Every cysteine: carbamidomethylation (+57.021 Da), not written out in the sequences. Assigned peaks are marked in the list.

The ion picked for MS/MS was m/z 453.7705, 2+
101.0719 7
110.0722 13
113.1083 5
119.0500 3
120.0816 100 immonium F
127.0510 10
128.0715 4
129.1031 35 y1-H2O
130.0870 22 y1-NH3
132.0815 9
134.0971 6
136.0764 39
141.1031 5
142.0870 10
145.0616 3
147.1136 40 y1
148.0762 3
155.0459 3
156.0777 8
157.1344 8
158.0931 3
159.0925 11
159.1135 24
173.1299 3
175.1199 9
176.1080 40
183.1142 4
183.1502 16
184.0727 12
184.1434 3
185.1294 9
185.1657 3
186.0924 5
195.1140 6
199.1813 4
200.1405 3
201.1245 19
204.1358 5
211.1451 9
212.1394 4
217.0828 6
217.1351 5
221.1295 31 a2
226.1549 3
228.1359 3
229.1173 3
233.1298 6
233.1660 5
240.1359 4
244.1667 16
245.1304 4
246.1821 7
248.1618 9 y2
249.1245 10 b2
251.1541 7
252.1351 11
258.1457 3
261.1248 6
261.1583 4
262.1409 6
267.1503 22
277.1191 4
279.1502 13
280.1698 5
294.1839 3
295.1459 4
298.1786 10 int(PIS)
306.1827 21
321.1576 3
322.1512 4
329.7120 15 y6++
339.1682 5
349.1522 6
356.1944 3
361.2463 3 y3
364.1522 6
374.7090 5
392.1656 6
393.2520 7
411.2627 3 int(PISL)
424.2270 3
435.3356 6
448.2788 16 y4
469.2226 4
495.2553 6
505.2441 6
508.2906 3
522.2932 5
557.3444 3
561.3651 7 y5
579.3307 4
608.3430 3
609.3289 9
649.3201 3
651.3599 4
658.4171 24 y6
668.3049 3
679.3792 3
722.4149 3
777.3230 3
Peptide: FTPISLTK
Estimated confidence: confident
Runners-up: nothing close
Elemental formula: C43H71N9O12 | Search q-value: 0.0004 | Protein match: Dap1p (DAP1, Q5A6R5) | Protein's organism: Candida albicans | Neutral mass: 905.526 Da | Residues whose order the peaks leave open: F1-T2

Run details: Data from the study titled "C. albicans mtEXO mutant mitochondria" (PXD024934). The origin of the sample is Candida albicans. Sample conditions: material: isolated mitochondria; extract: FASP trypsin digest. Protease used: trypsin. MS/MS on LTQ Orbitrap Elite, fragmentation by HCD.